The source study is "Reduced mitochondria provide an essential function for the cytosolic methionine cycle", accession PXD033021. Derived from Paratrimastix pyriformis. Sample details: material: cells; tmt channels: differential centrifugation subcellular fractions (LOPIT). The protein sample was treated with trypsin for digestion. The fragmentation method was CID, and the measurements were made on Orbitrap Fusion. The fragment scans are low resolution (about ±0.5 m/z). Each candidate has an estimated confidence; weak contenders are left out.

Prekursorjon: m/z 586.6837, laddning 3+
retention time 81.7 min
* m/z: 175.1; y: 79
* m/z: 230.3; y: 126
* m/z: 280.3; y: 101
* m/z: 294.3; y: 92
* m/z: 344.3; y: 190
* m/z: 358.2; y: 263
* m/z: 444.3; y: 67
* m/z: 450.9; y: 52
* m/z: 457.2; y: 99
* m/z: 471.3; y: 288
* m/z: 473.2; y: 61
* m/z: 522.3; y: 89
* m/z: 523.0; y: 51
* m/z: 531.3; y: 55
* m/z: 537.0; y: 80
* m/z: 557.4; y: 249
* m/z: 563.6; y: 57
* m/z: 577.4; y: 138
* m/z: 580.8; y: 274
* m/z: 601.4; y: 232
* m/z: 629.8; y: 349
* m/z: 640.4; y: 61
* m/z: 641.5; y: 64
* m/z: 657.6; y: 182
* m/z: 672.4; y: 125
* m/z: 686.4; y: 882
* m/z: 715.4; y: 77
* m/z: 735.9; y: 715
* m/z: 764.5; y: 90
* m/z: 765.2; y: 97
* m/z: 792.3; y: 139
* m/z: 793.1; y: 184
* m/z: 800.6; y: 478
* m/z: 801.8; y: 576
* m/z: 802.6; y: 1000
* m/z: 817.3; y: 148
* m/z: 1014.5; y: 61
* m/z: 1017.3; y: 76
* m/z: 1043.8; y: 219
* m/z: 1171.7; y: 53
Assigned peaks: 175.1: y1 +R | 557.4: y5 | 817.3: y7 +ME | 1043.8: y9 +PE | 522.3: y9^2+ | 1171.7: y10 +Q | 294.3: b1^2+ +(+229.16)-K(+229.16) | 715.4: b2 +Q | 358.2: b2^2+ | 471.3: b4^2+ +PE | 537.0: b5^2+ +M | 601.4: b6^2+ +E | 629.8: b7^2+ +G | 735.9: b9^2+ +IV | 792.3: b10^2+ +L | 577.4: y10-H2O^2+ | 686.4: y6 or b8^2+ | 580.8: parent-H2O^3+
Ranking:
* (+229.16)-K(+229.16)QPEMEGIVLR, very strong, 99%
Chemical formula: C72[13C]8H138N18[15N]2O21S
Calculated monoisotopic mass: 1757.0275 Da
Share of listed intensity explained: 53%
Cleavages seen: 8 of 10
From protein: RNA ligase (PAPYR_6741, A0ABQ8UEM1)
Location: 284-294
Species: Paratrimastix pyriformis
Observed mass: 1757.029 Da